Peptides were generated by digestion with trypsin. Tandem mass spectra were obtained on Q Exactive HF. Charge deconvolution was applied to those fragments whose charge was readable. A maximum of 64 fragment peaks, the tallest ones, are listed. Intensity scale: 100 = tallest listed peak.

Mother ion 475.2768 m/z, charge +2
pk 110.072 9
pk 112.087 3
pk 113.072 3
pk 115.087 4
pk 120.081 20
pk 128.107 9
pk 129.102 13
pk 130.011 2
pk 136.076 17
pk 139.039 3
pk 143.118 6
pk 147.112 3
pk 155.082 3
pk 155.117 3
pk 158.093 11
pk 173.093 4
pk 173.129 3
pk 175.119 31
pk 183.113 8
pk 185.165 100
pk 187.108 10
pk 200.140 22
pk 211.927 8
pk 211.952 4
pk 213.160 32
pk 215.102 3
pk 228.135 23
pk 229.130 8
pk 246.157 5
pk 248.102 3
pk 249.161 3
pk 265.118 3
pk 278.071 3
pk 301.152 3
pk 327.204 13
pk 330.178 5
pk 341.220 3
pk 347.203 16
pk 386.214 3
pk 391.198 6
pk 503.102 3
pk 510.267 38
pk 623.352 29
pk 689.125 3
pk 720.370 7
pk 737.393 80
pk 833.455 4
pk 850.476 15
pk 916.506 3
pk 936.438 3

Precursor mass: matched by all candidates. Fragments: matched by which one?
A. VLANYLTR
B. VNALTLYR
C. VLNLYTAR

C: VLNLYTAR. Matches (b and y ions) = 4 for A, 2 for B and 9 for C.

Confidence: 0.99
Peak identities:
immonium R-NH3 112.09
immonium Y 136.08
internal TA-H2O 155.08
y1-NH3+ 158.09
internal TA 173.09
y1+ 175.12
a2+ 185.17
internal LN-CO 200.14
b2+ 213.16
internal LN 228.14
y2-NH3+ 229.13
y2+ 246.16
internal YT 265.12
b3+ 327.20
y3-NH3+ 330.18
internal LNL 341.22
y3+ 347.20
internal NLY 391.20
y4+ 510.27
y5+ 623.35
y6-NH3+ 720.37
y6+ 737.39
y7-NH3+ 833.46
y7+ 850.48